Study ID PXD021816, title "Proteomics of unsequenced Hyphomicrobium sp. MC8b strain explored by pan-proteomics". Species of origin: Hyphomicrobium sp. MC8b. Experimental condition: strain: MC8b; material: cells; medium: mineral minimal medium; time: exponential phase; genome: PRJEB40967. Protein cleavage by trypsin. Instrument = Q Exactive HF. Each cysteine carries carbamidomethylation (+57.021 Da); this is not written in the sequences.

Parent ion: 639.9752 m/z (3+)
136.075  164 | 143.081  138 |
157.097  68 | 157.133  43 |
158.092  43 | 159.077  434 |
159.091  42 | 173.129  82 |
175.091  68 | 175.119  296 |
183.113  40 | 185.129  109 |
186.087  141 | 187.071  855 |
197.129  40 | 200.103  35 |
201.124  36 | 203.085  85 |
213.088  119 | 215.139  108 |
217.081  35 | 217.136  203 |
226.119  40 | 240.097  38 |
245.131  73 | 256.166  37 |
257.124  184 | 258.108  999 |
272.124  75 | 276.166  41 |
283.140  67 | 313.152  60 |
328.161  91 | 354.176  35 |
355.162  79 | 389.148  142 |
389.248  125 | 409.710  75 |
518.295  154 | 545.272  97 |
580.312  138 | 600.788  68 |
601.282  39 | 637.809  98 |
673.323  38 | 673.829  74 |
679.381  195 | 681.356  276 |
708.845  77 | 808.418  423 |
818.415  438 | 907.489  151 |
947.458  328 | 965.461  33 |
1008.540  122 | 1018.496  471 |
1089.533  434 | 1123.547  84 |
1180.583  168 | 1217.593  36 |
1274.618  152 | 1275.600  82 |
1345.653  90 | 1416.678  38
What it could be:
1) DAAMIAAGQAAEHYEITR [99%]
Mods: none
Chemical formula: C81H128N24O28S
Monoisotopic mass: 1916.9051 Da
Precursor error: -0.7 ppm
Matched intensity: 76%
Bonds covered: 16 of 17
Fragment annotation: 136.075 (imm. Y), 143.081 (internal-AA), 157.133 (internal-IA-28), 158.092 (y1-17), 159.077 (a2), 175.091 (internal-AM-28), 175.119 (y1), 185.129 (internal-IA), 186.087 (internal-GQ), 187.071 (b2), 197.129 (internal-IT-18), 200.103 (internal-QA), 203.085 (internal-AM), 215.139 (internal-IT), 217.136 (internal-MI-28), 240.097 (b3-18), 245.131 (internal-MI), 256.166 (internal-IAA), 257.124 (internal-AGQ), 258.108 (b3), 276.166 (y2), 328.161 (internal-AAGQ), 389.148 (b4), 389.248 (y3), 409.710 (y6^2), 518.295 (y4), 545.272 (y9^2), 600.788 (y10-17^2), 637.809 (y11^2), 673.323 (y12^2), 681.356 (y5), 708.845 (y13^2), 818.415 (y6), 947.458 (y7), 1018.496 (y8), 1089.533 (y9), 1217.593 (y10), 1274.618 (y11), 1345.653 (y12), 1416.678 (y13)
Further peaks fit a co-eluting peptide: VGDTVEVYLER/2 at m/z 640.33, with 157.097 (b2), 272.124 (b3), 580.312 (y4), 601.282 (b6), 679.381 (y5), 808.418 (y6), 907.489 (y7), 1008.540 (y8), 1180.583 (y10)